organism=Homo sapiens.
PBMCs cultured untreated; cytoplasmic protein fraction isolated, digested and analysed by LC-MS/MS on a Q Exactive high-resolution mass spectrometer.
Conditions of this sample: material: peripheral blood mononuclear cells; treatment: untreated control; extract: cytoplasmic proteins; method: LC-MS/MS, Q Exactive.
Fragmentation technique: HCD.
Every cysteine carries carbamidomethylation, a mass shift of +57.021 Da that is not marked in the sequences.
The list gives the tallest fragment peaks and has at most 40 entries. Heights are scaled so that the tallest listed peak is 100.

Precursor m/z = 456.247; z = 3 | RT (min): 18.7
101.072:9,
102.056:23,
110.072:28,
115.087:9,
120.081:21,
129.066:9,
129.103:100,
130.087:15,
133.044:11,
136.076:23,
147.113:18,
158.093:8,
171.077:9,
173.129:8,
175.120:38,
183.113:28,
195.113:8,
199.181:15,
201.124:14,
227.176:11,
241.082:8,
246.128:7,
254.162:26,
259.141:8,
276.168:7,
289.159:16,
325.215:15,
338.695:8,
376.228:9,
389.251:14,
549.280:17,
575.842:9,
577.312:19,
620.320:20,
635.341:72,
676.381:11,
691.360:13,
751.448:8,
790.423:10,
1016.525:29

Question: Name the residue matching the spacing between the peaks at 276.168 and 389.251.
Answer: The gap equals 113.083 and corresponds to leucine or isoleucine (L/I), which has a residue mass of 113.084.

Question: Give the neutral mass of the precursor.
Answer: Evaluating 3 × (m/z − 1.00728) gives 1365.719 Da.

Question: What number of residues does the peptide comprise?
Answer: Peptide length = 12 residues.

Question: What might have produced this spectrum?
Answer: PPRPEVAACITR (secure, 99%)

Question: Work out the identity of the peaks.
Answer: 102.056 Imm-E, 133.044 Imm-C(cam), 158.093 y1-NH3, 175.120 y1, 195.113 b2, 254.162 internal PR, 259.141 y2-NH3, 276.168 y2, 289.159 b5 2+, 338.695 b6 2+, 389.251 y3, 549.280 y4, 577.312 b5, 620.320 y5, 635.341 y11 2+, 676.381 b6, 691.360 y6, 790.423 y7, 1016.525 y9

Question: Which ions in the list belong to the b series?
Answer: b2, b5 and b6.

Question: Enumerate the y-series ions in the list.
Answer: y1, y2, y3, y4, y5, y6, y7, y9 and y11.